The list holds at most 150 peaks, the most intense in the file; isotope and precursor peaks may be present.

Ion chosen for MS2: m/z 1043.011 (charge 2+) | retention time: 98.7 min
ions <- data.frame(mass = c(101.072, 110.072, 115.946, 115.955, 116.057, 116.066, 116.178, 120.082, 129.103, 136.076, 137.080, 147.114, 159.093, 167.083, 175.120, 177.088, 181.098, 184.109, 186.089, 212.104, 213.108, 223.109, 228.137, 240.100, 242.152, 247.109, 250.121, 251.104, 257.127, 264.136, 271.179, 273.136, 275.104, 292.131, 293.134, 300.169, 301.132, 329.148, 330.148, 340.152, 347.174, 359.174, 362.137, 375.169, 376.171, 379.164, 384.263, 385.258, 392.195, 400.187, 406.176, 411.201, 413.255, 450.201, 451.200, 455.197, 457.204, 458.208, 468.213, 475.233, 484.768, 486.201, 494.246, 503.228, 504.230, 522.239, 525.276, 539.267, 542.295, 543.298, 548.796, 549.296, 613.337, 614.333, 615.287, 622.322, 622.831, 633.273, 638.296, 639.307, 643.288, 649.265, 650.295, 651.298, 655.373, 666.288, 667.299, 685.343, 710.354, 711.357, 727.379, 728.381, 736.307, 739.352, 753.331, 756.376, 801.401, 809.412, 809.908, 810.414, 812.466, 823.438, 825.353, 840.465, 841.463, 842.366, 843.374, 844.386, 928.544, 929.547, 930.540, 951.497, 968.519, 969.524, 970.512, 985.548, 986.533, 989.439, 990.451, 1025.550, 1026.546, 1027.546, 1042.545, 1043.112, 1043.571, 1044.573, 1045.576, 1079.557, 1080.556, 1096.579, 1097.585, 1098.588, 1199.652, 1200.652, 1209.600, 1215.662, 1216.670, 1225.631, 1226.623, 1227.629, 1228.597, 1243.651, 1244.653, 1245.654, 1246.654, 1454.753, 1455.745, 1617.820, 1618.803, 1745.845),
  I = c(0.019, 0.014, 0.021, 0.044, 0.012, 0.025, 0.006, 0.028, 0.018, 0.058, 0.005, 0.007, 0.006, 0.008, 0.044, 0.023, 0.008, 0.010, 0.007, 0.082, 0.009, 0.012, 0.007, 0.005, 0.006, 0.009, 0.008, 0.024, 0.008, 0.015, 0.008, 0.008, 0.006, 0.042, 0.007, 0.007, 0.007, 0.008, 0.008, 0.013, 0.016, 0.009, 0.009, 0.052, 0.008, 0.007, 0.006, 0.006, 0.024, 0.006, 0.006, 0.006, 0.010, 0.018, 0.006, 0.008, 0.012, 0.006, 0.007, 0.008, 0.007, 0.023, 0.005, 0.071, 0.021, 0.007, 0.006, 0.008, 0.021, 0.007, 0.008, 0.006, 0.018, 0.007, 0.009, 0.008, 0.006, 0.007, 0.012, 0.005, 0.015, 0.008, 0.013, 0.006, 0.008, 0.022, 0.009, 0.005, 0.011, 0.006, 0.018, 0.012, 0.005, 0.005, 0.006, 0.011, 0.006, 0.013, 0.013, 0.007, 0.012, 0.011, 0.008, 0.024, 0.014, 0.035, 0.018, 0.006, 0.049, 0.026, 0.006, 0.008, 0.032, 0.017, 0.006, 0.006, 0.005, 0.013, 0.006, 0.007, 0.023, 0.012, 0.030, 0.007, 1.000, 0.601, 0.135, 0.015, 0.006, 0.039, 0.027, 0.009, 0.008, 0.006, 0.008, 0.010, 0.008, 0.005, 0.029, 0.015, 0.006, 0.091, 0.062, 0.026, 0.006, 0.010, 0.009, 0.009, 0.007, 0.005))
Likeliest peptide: KGNLEANLQQFPNYQYSA (99%)
Theoretical neutral mass: 2083.9963 Da
Backbone bonds with an ion: 13 of 17
Protein: Large ribosomal subunit protein uL16 (RPL10, Q5AIB8)
Protein positions: 203-220
Order not fixed by the main ion series: K1-N3, P12-N13, S17-A18
Marked peaks: immonium Q 101.072 | immonium F 120.082 | immonium Y 136.076 | immonium Y M+1 137.080 | y2 177.088 | b3 300.169 | y3 340.152 | internal-FPN 359.174 | internal-PNY 375.169 | internal-PNY M+1 376.171 | internal-QYS 379.164 | a4 385.258 | internal-NYQ 406.176 | b4 413.255 | y4-18 450.201 | y4-18 M+1 451.200 | internal-YQY 455.197 | y4 468.213 | b9^2+ 484.768 | internal-PNYQ 503.228 | internal-PNYQ M+1 504.230 | internal-FPNY 522.239 | b5-17 525.276 | b5 542.295 | b5 M+1 543.298 | b10^2+ 548.796 | b10^2+ M+1 549.296 | b6 613.337 | b11^2+ 622.322 | b7-17 710.354 | b7-17 M+1 711.357 | b7 727.379 | b7 M+1 728.381 | internal-PNYQYS 753.331 | b14^2+ 809.412 | b14^2+ M+1 809.908 | b14^2+ M+2 810.414 | a8 812.466 | b8-17 823.438 | y7-17 825.353 | b8 840.465 | b8 M+1 841.463 | y7 842.366 | y7 M+1 843.374 | b9-17 951.497 | b9 968.519 | b9 M+1 969.524 | y8 989.439 | y8 M+1 990.451 | b10-17 1079.557 | b10-17 M+1 1080.556 | b10 1096.579 | b10 M+1 1097.585 | b10 M+2 1098.588 | a11 1215.662 | a11 M+1 1216.670 | b11-18 1225.631 | b11-17 1226.623 | b11-17 M+1 1227.629 | b11 1243.651 | b11 M+1 1244.653 | b11 M+2 1245.654 | b11 M+3 1246.654 | b13 1454.753 | b13 M+1 1455.745 | b14 1617.820

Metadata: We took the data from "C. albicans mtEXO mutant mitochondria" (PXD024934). The sample was sourced from Candida albicans. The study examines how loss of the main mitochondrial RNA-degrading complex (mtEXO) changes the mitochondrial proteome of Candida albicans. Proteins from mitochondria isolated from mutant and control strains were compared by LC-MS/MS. Recorded for this sample: material: isolated mitochondria; extract: FASP trypsin digest. The digest was prepared with trypsin. How were the spectra acquired? On LTQ Orbitrap Elite, using HCD.